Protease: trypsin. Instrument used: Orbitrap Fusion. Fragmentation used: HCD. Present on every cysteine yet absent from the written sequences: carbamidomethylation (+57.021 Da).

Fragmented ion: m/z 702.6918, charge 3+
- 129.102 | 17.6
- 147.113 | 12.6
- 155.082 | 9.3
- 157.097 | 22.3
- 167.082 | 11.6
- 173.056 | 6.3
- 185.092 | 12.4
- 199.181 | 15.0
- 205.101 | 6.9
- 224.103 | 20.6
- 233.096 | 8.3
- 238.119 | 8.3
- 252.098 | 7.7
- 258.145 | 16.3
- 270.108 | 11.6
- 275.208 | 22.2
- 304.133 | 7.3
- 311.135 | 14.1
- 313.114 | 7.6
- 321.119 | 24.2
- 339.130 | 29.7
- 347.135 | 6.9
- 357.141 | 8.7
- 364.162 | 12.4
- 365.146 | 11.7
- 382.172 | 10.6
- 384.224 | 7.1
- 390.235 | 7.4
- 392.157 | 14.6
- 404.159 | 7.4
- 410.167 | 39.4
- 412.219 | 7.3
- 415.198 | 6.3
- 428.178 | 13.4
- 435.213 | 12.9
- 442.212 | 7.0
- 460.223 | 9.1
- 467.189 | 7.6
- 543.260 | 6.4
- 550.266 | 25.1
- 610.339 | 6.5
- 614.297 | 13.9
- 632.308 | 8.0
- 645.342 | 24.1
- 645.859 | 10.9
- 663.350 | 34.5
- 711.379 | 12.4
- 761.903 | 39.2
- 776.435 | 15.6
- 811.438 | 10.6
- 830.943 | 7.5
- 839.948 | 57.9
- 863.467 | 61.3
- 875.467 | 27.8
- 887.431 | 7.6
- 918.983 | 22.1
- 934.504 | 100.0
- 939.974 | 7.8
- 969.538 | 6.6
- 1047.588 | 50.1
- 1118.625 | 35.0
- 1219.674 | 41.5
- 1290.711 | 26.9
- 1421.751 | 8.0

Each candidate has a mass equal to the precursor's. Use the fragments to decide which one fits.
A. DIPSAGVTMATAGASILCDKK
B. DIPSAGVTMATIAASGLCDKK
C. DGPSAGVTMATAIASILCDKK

Answer: C
Matching b and y ions: 8 for A, 5 for B and 25 for C.

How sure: secure, 99%
Assignments:
mz,ion
129.102,y1-H2O+
147.113,y1+
155.082,int. GP
157.097,int. GV
167.082,int. PS-H2O
173.056,b2+
185.092,int. PS
205.101,int. TM-CO
233.096,int. TM
252.098,b3-H2O+
258.145,int. GVT
270.108,b3+
275.208,y2+
304.133,int. TMA
339.130,b4-H2O+
357.141,b4+
390.235,y3+
404.159,int. CDK
410.167,b5-H2O+
412.219,int. PSAGV
428.178,b5+
467.189,b6-H2O+
550.266,y4+
610.339,y11++
645.342,y5-H2O+
645.859,y12++
663.350,y5+
711.379,y13++
761.903,y14++
776.435,y6+
811.438,y15++
830.943,y16-H2O++
839.948,y16++
863.467,y7+
875.467,y17++
918.983,y18++
934.504,y8+
1047.588,y9+
1118.625,y10+
1219.674,y11+
1290.711,y12+
1421.751,y13+